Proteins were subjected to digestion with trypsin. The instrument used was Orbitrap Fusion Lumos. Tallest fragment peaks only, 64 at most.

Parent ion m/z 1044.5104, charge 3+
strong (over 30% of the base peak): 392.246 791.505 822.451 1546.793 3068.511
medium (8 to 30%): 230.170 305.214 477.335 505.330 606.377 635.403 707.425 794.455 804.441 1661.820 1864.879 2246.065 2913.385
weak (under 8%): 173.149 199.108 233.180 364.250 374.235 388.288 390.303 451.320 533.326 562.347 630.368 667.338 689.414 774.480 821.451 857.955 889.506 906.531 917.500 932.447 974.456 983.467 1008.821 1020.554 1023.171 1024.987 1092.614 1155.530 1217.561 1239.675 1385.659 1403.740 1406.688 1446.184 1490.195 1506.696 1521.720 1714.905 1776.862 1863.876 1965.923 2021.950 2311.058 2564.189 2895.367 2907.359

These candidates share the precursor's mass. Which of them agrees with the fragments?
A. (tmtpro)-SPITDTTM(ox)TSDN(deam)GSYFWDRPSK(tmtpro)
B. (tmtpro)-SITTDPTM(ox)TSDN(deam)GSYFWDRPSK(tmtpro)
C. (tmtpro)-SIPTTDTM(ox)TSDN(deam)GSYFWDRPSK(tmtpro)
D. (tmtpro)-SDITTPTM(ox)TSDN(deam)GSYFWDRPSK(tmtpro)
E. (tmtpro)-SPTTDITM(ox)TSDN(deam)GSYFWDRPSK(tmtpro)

B
Matches among the b and y ions: 13 for A, 18 for B, 14 for C, 15 for D and 13 for E.

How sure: 0.95
Labelled peaks:
199.108  int. PT
305.214  whole tag
364.250  a1
392.246  b1
451.320  y1
477.335  a2
505.330  b2
606.377  b3
635.403  y3
689.414  b4-H2O
707.425  b4
774.480  y4-NH3
791.505  y4
794.455  a5
804.441  b5-H2O
822.451  b5
889.506  y5-NH3
906.531  y5
932.447  y13++
974.456  y14-NH3++
1020.554  b7
1023.171  precursor-CH4SO+++
1092.614  y6
1155.530  y17++
1239.675  y7
1406.688  b11-CH4SO
1521.720  b12-CH4SO
1546.793  y10
1661.820  y11
1776.862  y12
1863.876  y13
1864.879  y13 isotope
2246.065  y17-CH4SO